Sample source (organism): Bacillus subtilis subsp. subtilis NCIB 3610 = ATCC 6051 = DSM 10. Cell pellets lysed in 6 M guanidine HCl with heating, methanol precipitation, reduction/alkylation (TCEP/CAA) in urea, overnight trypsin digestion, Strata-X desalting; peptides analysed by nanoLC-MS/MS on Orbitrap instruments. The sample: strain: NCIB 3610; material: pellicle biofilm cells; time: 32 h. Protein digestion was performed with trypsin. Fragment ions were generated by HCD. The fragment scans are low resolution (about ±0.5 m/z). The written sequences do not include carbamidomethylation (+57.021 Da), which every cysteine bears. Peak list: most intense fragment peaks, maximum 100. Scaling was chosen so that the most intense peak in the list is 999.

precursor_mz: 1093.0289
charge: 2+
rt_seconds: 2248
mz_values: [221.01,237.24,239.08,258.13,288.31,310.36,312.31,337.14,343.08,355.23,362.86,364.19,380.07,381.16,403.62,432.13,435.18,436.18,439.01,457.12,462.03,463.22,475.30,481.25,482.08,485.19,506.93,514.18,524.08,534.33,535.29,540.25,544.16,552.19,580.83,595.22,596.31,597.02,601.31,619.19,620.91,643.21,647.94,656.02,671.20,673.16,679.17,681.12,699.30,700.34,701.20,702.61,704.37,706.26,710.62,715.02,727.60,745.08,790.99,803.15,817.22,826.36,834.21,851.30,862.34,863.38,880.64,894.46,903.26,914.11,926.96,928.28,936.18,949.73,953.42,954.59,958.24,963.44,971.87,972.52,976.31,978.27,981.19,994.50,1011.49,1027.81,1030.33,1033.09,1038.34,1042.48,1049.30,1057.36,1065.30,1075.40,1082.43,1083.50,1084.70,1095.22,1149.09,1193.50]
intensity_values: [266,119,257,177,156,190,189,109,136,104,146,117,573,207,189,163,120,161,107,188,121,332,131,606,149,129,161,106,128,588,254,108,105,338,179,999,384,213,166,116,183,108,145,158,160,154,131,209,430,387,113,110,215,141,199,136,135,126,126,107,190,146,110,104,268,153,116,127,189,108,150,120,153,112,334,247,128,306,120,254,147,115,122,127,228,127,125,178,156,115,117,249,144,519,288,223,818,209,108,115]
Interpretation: LEHTAFYLQEQTEPWHR (0.99)
Molecular formula: C100H141N27O29
Calculated mass: 2184.0389 Da
Precursor mass error: +2.0 ppm
Matched intensity: 29%
Cleavages seen: 8 of 16
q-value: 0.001
Measured neutral mass: 2184.043 Da
Peak identities: y4 = 595.22, y7 +QTE = 953.42, y8 +E = 1082.43, b3 +LEH = 380.07, b4 +T = 481.25, b5 +A = 552.19, b6 +F = 699.30, b7 +Y = 862.34, y5-H2O = 706.26, y9-NH3 = 1193.50, b4-H2O = 463.22, b3 isotope = 381.16, b4 isotope = 482.08, y4 isotope = 596.31, b7 isotope = 863.38, y7 isotope = 954.59, y8 isotope = 1083.50